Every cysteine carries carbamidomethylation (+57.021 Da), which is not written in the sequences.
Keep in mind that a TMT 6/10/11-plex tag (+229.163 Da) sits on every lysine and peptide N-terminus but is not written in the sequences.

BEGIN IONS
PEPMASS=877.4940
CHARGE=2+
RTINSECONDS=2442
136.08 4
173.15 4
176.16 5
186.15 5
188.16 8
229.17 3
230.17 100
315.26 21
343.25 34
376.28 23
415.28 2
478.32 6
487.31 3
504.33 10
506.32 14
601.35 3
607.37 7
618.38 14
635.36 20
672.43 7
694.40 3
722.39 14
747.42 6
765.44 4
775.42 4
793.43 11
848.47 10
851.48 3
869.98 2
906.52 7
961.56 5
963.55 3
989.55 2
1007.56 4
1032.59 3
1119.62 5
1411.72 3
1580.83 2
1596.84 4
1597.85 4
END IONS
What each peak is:
- y1, 376.28
- y2, 504.33
- y3, 618.38
- y4, 747.42
- y5, 848.47
- y6, 961.56
- y7, 1032.59
- y8, 1119.62
- y10, 1411.72
- b1, 343.25
- b2, 506.32
- b3, 635.36
- b4, 722.39
- b5, 793.43
- b6, 906.52
- b7, 1007.56
- y2-NH3, 487.31
- y3-NH3, 601.35
- b5-H2O, 775.42
- b7-H2O, 989.55
- a1, 315.26
- a2, 478.32
- a3, 607.37
- a4, 694.40
- a5, 765.44
- imm. Y, 136.08
- intact tag, 230.17
Likeliest peptide: LYESALTENQK
Confidence: 0.99
Mods: only the fixed ones
Formula: C72[13C]8H130N16[15N]2O25
Calculated mass: 1752.9664 Da
Cleavages seen: 10 of 10
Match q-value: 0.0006
Order not fixed by the main ion series: none

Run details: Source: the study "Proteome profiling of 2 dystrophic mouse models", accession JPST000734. The specimen is from Mus musculus. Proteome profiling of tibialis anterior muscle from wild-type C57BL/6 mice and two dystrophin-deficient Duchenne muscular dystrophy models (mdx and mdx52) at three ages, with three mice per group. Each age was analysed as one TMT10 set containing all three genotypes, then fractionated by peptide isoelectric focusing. Experimental condition: strain: C57BL/6 background; material: tibialis anterior muscle; health: mixed: healthy and Duchenne muscular dystrophy models; time: 80 weeks of age; multiplexed genotypes: wild type, mdx, mdx52 (3 mice each); fraction: IEF fraction 53. Digestion protease: trypsin. Tandem mass spectra were obtained on Q Exactive by means of HCD fragmentation.